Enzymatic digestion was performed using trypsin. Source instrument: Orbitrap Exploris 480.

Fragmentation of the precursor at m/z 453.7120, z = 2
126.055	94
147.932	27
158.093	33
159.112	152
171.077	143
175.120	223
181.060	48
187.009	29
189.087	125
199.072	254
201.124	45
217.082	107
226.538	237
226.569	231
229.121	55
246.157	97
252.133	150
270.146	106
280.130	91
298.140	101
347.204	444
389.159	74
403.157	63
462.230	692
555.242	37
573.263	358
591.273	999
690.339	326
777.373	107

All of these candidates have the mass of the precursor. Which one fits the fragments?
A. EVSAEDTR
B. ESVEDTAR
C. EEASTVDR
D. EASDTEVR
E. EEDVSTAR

The answer is B, ESVEDTAR. Compare the matched b and y ions: 4 for A, 8 for B, 2 for C, 2 for D and 4 for E.

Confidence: 0.99
Ions assigned: 591.273 y5, 462.230 y4, 347.204 y3, 573.263 y5-H2O, 690.339 y6, 199.072 b2-H2O, 175.120 y1, 189.087 a2, 777.373 y7, 217.082 b2, 298.140 b3-H2O, 246.157 y2, 158.093 y1-NH3